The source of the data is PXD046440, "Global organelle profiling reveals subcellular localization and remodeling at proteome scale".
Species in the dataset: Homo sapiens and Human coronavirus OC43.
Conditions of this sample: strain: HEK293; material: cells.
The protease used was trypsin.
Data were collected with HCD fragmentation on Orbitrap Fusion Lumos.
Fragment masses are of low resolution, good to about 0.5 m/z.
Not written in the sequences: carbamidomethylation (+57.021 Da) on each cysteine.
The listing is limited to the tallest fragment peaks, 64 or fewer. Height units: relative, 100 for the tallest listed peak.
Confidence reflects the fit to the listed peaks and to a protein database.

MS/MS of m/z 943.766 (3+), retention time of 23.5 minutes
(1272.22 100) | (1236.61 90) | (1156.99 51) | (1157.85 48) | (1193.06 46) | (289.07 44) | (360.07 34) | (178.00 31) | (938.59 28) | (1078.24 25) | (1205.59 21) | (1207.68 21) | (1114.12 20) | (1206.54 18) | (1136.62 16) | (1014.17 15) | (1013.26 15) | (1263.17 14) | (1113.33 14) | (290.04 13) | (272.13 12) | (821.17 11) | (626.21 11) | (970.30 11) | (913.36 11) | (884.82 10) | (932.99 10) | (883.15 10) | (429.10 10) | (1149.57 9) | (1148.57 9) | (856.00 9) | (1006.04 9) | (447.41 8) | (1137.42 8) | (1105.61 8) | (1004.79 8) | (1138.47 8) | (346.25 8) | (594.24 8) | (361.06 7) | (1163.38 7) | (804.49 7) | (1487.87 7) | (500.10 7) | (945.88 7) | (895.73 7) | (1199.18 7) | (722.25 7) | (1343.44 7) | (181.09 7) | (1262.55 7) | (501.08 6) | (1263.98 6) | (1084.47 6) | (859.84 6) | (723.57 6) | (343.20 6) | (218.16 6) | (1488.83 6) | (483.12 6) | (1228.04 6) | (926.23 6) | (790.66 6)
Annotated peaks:
y22 2+	1156.99
b2	289.07
b3	360.07
b19-H2O 2+	938.59
y11	1205.59
y19 2+	1013.26
y21 2+	1113.33
b2-NH3	272.13
y17 2+	913.36
b4-H2O	429.10
y16 2+	856.00
y3	346.25
y5	594.24
b3 iso1	361.06
b5-H2O	500.10
y6	722.25
b13	1343.44
y2	218.16
Likeliest peptide: CQASASAESLNSHSGHPTADVQTFQAK 99%
PTMs: only the fixed ones | Calculated mass: 2828.2784 Da | Species: Homo sapiens | Precursor neutral mass: 2828.276 Da | Order taken from the database: C1-Q2, S4-A5, A7-E8, S9-L10, S12-H13, S14-H16, P17-V21, T23-F24, A26-K27